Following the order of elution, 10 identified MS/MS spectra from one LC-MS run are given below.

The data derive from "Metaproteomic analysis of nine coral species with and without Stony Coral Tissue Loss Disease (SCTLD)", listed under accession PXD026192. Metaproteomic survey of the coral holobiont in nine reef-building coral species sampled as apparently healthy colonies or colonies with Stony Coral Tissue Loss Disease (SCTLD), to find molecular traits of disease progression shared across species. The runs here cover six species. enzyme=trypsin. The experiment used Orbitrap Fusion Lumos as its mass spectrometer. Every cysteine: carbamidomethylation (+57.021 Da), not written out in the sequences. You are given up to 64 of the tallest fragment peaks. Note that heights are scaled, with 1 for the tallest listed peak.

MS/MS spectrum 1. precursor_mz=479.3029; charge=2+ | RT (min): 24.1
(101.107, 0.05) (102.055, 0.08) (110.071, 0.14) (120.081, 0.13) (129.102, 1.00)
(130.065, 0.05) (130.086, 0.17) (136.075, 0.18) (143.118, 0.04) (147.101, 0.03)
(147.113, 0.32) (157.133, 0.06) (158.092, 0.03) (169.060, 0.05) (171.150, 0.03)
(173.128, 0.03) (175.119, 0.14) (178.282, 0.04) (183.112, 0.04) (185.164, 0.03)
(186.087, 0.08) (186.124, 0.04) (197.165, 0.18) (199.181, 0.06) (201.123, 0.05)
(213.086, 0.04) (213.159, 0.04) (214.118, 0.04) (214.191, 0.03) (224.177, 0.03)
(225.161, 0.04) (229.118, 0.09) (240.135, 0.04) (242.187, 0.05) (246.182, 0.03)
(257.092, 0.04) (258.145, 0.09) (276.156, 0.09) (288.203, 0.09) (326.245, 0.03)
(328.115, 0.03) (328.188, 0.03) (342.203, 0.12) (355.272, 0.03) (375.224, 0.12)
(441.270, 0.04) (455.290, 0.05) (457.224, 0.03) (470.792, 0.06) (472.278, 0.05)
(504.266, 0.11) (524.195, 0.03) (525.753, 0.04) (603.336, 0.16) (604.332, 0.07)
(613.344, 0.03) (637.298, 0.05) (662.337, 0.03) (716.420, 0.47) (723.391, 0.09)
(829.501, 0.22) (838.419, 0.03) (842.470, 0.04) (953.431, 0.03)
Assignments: a1 = 101.107, imm. E = 102.055, y1-H2O = 129.102, y1-NH3 = 130.086, y1 = 147.113, a2 = 214.191, b2-H2O = 224.177, b2-NH3 = 225.161, b2 = 242.187, y2 = 246.182, internal LLV = 326.245, internal LVE = 342.203, b3 = 355.272, y3 = 375.224, internal LLVE = 455.290, precursor-NH3++ = 470.792, y4 = 504.266, y5 = 603.336, y6 = 716.420, y7 = 829.501
Match: KLLVEEVK
Conf.: very high
Bond coverage: 7 of 7

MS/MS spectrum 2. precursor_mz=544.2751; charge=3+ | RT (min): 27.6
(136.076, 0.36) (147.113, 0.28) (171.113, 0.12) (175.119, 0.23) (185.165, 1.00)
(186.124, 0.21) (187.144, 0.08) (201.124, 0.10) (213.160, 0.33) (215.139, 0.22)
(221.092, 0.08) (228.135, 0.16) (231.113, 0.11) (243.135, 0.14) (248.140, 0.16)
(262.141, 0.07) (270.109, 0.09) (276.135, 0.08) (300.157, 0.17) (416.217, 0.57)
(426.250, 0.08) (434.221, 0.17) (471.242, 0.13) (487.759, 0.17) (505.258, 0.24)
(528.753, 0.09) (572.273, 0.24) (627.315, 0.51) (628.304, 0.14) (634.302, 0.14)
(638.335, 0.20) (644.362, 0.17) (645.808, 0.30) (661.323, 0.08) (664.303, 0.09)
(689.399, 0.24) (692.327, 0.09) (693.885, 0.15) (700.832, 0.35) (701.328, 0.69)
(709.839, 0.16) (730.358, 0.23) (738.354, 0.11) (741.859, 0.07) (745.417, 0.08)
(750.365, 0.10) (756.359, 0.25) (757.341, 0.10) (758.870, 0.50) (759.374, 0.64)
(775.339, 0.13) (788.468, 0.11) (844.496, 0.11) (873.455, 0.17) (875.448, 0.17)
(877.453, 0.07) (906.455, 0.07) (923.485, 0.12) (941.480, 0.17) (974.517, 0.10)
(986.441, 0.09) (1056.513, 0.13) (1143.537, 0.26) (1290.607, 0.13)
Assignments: y1 = 147.113, a2 = 185.165, internal GK = 186.124, b2 = 213.160, internal VQ = 228.135, internal QF-CO = 248.140, y2 = 262.141, internal PGD = 270.109, internal QF = 276.135, y4 = 416.217, y8-NH3++ = 434.221, y9++ = 471.242, y10++ = 528.753, y11++ = 572.273, y6 = 627.315, y12++ = 645.808, y13-H2O++ = 700.832, y13-NH3++ = 701.328, y13++ = 709.839, y7-H2O = 738.354, y14-H2O++ = 750.365, y7 = 756.359, y14++ = 759.374, y9 = 941.480, y10 = 1056.513, y11 = 1143.537, y12 = 1290.607
Match: IVQFSDGKEPNPGDK
Conf.: very high
Bond coverage: 11 of 14

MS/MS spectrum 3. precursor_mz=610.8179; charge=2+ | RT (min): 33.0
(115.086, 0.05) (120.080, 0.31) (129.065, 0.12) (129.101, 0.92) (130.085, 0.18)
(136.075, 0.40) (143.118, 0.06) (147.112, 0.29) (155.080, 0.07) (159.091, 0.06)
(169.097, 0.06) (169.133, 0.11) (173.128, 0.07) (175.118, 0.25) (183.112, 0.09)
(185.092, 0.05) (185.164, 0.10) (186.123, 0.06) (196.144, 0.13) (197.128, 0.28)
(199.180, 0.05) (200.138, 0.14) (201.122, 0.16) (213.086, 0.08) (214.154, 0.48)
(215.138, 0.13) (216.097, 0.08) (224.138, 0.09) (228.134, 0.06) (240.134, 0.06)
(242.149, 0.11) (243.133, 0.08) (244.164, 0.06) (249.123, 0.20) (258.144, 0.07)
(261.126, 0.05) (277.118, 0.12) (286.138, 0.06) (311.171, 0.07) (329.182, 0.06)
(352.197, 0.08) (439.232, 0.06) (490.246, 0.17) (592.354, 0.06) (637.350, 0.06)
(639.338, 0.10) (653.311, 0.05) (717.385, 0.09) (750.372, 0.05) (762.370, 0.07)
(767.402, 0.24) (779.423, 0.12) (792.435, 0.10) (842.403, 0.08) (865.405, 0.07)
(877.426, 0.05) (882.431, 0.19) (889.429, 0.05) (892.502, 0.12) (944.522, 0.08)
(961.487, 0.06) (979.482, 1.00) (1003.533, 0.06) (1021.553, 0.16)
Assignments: imm. Y = 136.075, y1 = 175.118, a2 = 214.154, b2-H2O = 224.138, b2 = 242.149, y5-H2O++ = 311.171, internal QSI = 329.182, y3 = 439.232, y8++ = 490.246, y5 = 639.338, y6-NH3 = 750.372, y6 = 767.402, y7-NH3 = 865.405, y7 = 882.431, y8 = 979.482
Match: QIPDQSIYTR
Conf.: very high
Bond coverage: 6 of 9

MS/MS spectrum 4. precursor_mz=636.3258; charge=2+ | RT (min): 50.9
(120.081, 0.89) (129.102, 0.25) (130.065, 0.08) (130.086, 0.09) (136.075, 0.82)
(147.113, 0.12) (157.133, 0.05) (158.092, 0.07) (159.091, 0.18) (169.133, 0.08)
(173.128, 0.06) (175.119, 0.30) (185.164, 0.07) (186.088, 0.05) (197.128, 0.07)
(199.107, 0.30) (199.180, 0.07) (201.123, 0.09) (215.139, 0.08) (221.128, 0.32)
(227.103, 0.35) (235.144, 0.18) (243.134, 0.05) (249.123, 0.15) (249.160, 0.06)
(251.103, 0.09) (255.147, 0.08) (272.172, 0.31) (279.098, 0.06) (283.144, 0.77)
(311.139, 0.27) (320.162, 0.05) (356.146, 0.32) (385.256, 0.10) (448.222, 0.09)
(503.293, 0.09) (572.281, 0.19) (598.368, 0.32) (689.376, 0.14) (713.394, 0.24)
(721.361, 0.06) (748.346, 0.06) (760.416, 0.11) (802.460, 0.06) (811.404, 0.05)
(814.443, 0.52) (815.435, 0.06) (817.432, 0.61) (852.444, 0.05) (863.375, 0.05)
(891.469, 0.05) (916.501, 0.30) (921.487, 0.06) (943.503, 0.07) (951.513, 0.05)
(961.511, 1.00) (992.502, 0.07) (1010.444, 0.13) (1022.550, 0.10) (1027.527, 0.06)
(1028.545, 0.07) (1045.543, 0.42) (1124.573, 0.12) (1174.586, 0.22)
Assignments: imm. F = 120.081, imm. Y = 136.075, y1-NH3 = 158.092, y1 = 175.119, internal FT-CO = 221.128, internal FT = 249.123, y2-NH3 = 255.147, y2 = 272.172, a2 = 283.144, b2 = 311.139, y3 = 385.256, y5 = 598.368, y6 = 713.394, y7 = 814.443, y8-H2O = 943.503, y8 = 961.511, y9 = 1124.573
Match: FYFTDNVIPR
Conf.: very high
Bond coverage: 8 of 9

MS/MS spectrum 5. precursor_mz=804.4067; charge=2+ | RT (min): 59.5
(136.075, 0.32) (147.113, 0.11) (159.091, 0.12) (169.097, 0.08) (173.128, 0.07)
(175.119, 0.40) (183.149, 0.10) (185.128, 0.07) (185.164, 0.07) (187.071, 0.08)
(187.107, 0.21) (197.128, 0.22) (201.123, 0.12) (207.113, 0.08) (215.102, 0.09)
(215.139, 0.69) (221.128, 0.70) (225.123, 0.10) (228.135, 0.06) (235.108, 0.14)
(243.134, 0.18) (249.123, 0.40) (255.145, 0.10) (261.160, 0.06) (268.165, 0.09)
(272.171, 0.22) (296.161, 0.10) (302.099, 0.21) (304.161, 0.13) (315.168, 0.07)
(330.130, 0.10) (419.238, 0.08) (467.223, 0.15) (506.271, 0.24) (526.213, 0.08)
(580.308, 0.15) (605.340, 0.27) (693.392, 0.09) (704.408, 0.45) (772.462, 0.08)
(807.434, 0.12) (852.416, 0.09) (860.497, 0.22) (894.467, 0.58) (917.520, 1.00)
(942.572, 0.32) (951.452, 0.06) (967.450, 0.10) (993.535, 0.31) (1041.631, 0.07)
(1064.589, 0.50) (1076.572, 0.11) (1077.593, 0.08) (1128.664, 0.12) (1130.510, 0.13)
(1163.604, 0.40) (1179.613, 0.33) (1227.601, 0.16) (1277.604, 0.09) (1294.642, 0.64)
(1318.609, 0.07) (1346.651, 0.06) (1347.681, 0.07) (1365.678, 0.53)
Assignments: internal VS-H2O = 169.097, y1 = 175.119, internal IA = 185.128, internal AD = 187.071, internal VS = 187.107, internal SF-CO = 207.113, a2 = 215.139, b2-H2O = 225.123, internal SF = 235.108, b2 = 243.134, y2-NH3 = 255.145, y2 = 272.171, b3-H2O = 296.161, internal ADD = 302.099, y3 = 419.238, y4 = 506.271, b5-H2O = 526.213, y5 = 605.340, y6 = 704.408, y8 = 860.497, y9 = 917.520, y10 = 1064.589, y11 = 1179.613, y12-NH3 = 1277.604, y12 = 1294.642, y13 = 1365.678
Match: EIADDFGGVVVSFPR
Conf.: very high
Bond coverage: 12 of 14

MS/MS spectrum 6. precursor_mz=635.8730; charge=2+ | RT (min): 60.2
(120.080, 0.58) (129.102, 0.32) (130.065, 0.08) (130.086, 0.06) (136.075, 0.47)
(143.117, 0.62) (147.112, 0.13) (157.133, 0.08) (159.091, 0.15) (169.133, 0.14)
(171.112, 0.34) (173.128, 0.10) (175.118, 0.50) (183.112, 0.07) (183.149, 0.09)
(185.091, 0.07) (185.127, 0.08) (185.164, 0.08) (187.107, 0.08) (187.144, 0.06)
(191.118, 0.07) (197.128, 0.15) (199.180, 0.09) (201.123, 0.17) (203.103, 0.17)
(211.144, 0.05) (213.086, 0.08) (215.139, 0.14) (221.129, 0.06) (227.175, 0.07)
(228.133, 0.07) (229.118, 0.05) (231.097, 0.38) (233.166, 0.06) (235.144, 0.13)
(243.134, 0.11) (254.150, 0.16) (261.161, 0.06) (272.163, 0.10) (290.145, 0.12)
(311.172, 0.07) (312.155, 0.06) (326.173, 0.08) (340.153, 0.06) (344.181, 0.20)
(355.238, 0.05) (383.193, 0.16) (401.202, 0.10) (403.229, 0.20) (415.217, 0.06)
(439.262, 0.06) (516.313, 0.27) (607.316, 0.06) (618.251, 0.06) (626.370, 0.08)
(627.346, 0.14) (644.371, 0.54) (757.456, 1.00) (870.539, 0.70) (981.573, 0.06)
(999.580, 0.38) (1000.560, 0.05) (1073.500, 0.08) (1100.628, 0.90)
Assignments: a2 = 143.117, b2 = 171.112, internal VT-CO = 173.128, y1 = 175.118, internal VT-H2O = 183.112, internal LL-CO = 199.180, internal VT = 201.123, internal TE-CO = 203.103, internal TE-H2O = 213.086, internal EL-CO = 215.139, internal LL = 227.175, internal ID = 229.118, internal TE = 231.097, internal EL = 243.134, b3-H2O = 254.150, b3 = 272.163, y2 = 290.145, internal TEL = 344.181, b4-H2O = 383.193, b4 = 401.202, y3 = 403.229, y4 = 516.313, y5 = 644.371, y6 = 757.456, y7 = 870.539, y8-H2O = 981.573, y8 = 999.580, y9 = 1100.628
Match: AVTELLQLIDR
Conf.: very high
Bond coverage: 9 of 10

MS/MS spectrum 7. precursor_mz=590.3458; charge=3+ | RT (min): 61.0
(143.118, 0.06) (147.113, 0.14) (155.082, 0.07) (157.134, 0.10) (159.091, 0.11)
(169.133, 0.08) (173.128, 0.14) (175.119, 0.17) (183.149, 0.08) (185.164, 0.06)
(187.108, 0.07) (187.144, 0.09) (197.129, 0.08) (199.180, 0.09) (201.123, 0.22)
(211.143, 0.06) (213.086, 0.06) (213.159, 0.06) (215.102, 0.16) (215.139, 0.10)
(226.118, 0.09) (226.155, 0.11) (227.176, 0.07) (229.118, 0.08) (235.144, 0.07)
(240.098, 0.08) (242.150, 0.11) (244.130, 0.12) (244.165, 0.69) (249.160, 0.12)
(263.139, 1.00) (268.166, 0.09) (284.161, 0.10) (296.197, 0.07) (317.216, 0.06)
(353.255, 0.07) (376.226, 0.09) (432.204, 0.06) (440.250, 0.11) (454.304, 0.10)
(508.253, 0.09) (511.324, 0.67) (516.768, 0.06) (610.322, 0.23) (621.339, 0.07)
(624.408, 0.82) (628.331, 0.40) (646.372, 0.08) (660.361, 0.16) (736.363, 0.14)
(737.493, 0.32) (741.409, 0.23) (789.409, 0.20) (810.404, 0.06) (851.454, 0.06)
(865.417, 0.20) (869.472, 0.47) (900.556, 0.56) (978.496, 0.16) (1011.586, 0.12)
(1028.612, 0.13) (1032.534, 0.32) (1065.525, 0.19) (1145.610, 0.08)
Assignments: y1 = 147.113, internal GP = 155.082, internal PV-CO = 169.133, internal PL-CO = 183.149, internal VS = 187.108, internal TL-CO = 187.144, internal PV = 197.129, internal LL-CO = 199.180, internal PL = 211.143, internal DP = 213.086, internal TL = 215.139, b2-H2O = 226.118, y2-H2O = 226.155, internal LL = 227.176, internal LQ = 242.150, b2 = 244.130, y2 = 244.165, internal LGP = 268.166, internal PVS = 284.161, b4 = 440.250, y4 = 454.304, b9-NH3++ = 508.253, y5 = 511.324, b9++ = 516.768, b6-H2O = 610.322, b11-NH3++ = 621.339, y6 = 624.408, b6 = 628.331, y7 = 737.493, b7 = 741.409, b8-H2O = 851.454, b8 = 869.472, y8 = 900.556, y9-NH3 = 1011.586, y9 = 1028.612, b9 = 1032.534, b10 = 1145.610
Match: KDPVSTLQYLLGPLPK
Conf.: very high
Bond coverage: 11 of 15

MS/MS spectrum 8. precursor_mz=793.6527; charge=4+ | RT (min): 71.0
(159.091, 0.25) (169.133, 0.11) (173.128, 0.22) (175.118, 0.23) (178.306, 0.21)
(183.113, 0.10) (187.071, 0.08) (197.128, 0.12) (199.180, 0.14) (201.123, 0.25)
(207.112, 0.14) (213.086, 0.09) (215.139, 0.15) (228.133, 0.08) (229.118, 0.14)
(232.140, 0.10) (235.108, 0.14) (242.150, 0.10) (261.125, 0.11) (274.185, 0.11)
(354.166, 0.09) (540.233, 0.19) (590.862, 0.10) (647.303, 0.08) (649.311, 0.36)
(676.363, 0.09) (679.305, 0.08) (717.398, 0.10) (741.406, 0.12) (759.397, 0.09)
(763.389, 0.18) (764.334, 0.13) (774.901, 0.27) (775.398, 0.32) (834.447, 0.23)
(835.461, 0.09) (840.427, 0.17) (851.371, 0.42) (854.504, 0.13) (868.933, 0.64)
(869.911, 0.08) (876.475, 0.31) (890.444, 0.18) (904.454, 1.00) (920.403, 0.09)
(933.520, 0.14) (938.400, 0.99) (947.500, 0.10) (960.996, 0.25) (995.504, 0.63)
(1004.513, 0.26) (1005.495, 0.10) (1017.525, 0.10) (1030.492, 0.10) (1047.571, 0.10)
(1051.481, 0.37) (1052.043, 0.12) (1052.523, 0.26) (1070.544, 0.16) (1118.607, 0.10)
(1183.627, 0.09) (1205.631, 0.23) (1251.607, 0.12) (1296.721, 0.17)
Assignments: internal IS-CO = 173.128, y1 = 175.118, internal IS-H2O = 183.113, internal TI-H2O = 197.128, internal IS = 201.123, internal TI = 215.139, internal DI = 229.118, y2 = 232.140, internal GAI = 242.150, y6 = 649.311, b13++ = 717.398, y7 = 764.334, b14++ = 774.901, b14++ M+1 = 775.398, b15++ = 840.427, y8 = 851.371, b16++ = 868.933, y17++ = 869.911, b17++ = 904.454, y9-H2O = 920.403, y9 = 938.400, b18++ = 960.996, b19-H2O++ = 995.504, b19++ = 1004.513, y10 = 1051.481, b20-H2O++ = 1052.043, b10-H2O = 1052.523, b10 = 1070.544, b11 = 1183.627, y12 = 1251.607, b12 = 1296.721
Match: IRAETIAAEDILHDMGAISIISSDSQAMGR
Conf.: very high
Bond coverage: 17 of 29

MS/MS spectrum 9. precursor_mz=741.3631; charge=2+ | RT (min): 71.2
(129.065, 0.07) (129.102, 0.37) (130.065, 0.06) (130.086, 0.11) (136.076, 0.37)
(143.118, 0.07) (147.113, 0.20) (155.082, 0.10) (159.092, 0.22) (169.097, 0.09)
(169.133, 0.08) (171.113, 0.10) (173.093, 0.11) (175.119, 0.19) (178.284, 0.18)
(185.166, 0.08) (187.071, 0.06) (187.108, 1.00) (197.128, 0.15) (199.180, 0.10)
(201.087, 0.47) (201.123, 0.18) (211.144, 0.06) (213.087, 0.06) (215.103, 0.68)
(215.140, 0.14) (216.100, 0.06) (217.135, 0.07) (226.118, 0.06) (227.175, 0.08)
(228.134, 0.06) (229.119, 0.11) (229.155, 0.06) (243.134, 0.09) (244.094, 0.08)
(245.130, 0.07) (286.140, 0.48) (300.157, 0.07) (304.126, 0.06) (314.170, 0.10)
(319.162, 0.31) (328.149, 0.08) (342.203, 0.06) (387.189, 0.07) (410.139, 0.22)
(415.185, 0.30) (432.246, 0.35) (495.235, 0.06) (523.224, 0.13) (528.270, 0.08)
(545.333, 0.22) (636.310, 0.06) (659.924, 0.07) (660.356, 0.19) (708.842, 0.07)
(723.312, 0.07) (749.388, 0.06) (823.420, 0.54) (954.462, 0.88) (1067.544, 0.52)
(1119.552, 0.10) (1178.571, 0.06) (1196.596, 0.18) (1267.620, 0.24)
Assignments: y1-H2O = 129.102, y1-NH3 = 130.086, imm. Y = 136.076, internal VA-CO = 143.118, y1 = 147.113, internal VA = 171.113, internal AE-CO = 173.093, a2 = 187.108, internal IL-CO = 199.180, internal AE = 201.087, internal DI-CO = 201.123, b2 = 215.103, internal EI-CO = 215.140, internal IL = 227.175, internal DI = 229.119, internal EI = 243.134, b3 = 286.140, internal VAE = 300.157, internal AEI = 314.170, y3 = 319.162, internal DIL = 342.203, a4 = 387.189, internal MYD = 410.139, b4 = 415.185, y4 = 432.246, internal IMYD = 523.224, b5 = 528.270, y5 = 545.333, y6 = 660.356, y7 = 823.420, y8 = 954.462, y9 = 1067.544, y10-H2O = 1178.571, y10 = 1196.596, y11 = 1267.620
Match: DVAEIMYDILGDK
Conf.: very high
Bond coverage: 10 of 12

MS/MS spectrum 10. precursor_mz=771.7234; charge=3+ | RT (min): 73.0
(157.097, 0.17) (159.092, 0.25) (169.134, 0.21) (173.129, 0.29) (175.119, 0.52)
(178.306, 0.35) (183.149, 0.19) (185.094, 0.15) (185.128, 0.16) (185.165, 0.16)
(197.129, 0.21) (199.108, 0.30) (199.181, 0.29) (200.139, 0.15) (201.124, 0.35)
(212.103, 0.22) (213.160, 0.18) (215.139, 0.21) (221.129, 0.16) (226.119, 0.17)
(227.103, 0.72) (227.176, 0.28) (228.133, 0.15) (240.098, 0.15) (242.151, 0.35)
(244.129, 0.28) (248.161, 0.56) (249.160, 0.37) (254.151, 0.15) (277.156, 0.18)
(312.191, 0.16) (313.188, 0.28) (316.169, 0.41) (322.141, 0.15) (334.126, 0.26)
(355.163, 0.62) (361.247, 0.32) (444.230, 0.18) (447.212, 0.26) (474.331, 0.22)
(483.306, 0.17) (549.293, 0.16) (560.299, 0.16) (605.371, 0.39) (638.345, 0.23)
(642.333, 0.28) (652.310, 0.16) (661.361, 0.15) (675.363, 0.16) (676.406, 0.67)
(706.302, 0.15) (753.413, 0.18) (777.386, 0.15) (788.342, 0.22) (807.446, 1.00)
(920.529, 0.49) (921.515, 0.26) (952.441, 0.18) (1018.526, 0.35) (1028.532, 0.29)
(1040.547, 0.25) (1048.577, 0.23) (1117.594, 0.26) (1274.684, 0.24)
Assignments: y2 = 248.161, a2 = 249.160, b2 = 277.156, b3-H2O = 316.169, internal MAM = 334.126, internal PEQ = 355.163, y3 = 361.247, internal QIMA = 444.230, internal IMAM = 447.212, y4 = 474.331, y5 = 605.371, y6 = 676.406, b6 = 706.302, b7-NH3 = 788.342, y7 = 807.446, y8 = 920.529, b8 = 952.441, y9 = 1048.577, y11 = 1274.684
Match: YLGNEEVFSPEQIMAMLLTK
Conf.: very high
Bond coverage: 12 of 19